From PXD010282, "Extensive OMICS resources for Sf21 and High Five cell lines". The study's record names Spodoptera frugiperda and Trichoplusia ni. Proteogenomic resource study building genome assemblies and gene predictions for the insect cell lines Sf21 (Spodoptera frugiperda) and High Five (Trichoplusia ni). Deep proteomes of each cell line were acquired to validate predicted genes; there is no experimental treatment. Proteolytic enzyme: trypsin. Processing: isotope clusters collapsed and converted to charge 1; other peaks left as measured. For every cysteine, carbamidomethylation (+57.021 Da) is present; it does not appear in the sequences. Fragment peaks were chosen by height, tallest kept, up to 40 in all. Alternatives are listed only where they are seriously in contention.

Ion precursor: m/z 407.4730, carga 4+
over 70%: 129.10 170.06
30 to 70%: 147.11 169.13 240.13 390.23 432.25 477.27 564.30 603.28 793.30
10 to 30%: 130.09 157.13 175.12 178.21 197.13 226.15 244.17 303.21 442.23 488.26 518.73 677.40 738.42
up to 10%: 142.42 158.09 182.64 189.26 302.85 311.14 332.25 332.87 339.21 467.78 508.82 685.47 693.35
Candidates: {"KEPSPKPVAESSSGVK": 0.99}
Modifications: none; Share of listed intensity explained: 48%; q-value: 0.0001; Protein match: Bifunctional glutamate/proline--tRNA ligase (LOC113498448, A0A7E5W0U1); Taxon: Trichoplusia ni; Neutral mass: 1625.863 Da
Assignments:
147.11  y1
303.21  y3
390.23  y4
477.27  y5
564.30  y6
693.35  y7
442.23  b4
432.25  b8++
467.78  b9++
129.10  y1-H2O
130.09  y1-NH3
240.13  b2-H2O